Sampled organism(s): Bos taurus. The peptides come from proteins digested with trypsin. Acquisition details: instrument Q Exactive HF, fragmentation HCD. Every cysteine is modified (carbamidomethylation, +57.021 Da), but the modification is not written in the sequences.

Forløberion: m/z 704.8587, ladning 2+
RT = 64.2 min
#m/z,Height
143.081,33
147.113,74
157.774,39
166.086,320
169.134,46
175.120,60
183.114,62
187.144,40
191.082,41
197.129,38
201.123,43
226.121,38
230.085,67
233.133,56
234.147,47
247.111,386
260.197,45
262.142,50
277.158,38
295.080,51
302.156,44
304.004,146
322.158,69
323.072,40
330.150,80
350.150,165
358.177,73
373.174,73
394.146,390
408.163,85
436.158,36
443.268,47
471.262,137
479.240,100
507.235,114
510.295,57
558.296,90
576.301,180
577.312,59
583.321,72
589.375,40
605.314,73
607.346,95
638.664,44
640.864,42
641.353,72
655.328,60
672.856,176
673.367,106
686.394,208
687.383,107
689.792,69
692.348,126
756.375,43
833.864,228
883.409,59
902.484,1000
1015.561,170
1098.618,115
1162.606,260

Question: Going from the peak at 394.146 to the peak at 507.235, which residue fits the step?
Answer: The distance between the peaks is 113.089, which fits the residue mass of leucine or isoleucine (L/I), 113.084.

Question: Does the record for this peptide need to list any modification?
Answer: The answer is yes: oxidation on M2 and oxidation on M3.

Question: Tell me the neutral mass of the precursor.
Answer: 1407.703 Da, which is the difference m/z − 1.00728 multiplied by 2.

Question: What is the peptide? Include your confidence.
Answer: VM(ox)M(ox)LPLSTIEDK, 99%

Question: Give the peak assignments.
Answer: y8 at 902.48, b3 at 394.15, b2 at 247.11, y10 at 1162.61, precursor-CH4SO++ at 672.86, y9 at 1015.56, int(M(ox)LPL) at 471.26, y6 at 692.35, b4 at 507.24, a4 at 479.24, int(M(ox)M(ox)L) at 408.16, b3-CH4SO at 330.15, y1 at 147.11, y5 at 605.31, y3-H2O at 373.17, int(PLSTIE) at 641.35, b2-CH4SO at 183.11, y11++ at 655.33, int(M(ox)M(ox)) at 295.08, y2 at 262.14, int(LS) at 201.12